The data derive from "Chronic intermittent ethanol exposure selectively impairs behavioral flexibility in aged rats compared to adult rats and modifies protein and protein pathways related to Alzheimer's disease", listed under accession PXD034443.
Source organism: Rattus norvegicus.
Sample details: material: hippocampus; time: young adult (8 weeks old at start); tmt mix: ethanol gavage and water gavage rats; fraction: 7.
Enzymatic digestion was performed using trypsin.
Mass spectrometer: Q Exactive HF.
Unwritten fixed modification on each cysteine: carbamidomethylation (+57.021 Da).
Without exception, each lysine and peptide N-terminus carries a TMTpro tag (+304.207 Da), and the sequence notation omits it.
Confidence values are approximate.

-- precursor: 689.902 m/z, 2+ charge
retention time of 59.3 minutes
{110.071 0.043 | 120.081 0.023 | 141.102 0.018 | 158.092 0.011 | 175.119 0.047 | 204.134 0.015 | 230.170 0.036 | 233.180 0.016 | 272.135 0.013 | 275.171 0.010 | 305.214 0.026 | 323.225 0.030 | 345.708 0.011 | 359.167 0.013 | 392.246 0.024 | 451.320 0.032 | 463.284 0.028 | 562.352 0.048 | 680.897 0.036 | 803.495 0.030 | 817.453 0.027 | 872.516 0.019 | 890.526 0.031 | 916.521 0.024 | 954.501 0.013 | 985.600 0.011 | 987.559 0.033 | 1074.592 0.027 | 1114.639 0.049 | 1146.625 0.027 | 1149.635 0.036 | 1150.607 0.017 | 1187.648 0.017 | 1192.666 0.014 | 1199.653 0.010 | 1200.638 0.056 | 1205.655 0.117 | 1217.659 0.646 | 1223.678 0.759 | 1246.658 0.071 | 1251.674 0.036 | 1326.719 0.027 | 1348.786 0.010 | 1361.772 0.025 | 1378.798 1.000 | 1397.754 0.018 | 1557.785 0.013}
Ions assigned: 158.092 = y1-NH3 | 175.119 = y1 | 272.135 = y2-NH3 | 305.214 = cleaved tag | 359.167 = y3-NH3 | 392.246 = b1 | 463.284 = b2 | 562.352 = b3 | 680.897 = parent-H2O²⁺ | 803.495 = b5 | 817.453 = y7 | 872.516 = b6-H2O | 890.526 = b6 | 916.521 = y8 | 985.600 = b7-H2O | 987.559 = y9 | 1378.798 = parent
ID: SAVQLSLSNR
Probability: 90%
Modified residues: only the fixed ones
Matched intensity: 39%
Bonds covered: 6 of 9
From protein: Prostaglandin E synthase 2 (Ptges2, D4AE56)
Protein positions: 89-98
Taxon: Rattus norvegicus
Measured neutral mass: 1377.789 Da
Residues whose order the peaks leave open: Q4-L5, L7-N9